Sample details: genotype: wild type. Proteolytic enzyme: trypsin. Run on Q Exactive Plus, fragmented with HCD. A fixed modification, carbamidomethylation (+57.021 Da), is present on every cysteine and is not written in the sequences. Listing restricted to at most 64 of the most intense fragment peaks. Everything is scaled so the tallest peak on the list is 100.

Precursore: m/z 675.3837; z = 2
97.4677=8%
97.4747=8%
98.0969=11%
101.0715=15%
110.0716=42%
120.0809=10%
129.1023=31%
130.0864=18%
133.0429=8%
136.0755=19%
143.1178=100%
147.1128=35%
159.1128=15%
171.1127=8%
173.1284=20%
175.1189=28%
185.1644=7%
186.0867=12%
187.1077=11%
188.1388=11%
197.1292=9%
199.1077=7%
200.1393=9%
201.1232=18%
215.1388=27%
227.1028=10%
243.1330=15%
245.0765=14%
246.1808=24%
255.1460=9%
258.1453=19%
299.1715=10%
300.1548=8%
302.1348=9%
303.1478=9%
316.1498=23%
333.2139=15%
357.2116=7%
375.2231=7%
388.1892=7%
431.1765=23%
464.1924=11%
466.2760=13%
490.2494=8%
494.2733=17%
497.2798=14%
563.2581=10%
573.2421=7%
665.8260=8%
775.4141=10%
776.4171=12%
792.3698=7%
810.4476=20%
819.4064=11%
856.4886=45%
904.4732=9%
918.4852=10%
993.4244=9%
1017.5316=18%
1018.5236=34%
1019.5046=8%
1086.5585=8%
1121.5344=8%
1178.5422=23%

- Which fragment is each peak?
  110.0716: immonium H | 129.1023: y1-H2O | 130.0864: y1-NH3 | 147.1128: y1 | 173.1284: a2 | 201.1232: b2 | 246.1808: y2 | 258.1453: b3 | 333.2139: y3 | 357.2116: b4 | 466.2760: a5 | 494.2733: b5 | 497.2798: y9 2+ | 819.4064: b8 | 856.4886: y8 | 918.4852: b9 | 1086.5585: b11-H2O

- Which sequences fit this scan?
  SLGVHPNNVVSVK
Confidence: firm, 99%

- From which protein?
  Kinesin-like protein KIF21A (Kif21a, Q9QXL2), residues 1380 to 1392.

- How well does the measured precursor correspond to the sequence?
  The computed m/z is 675.3804; the error is therefore +4.8 ppm.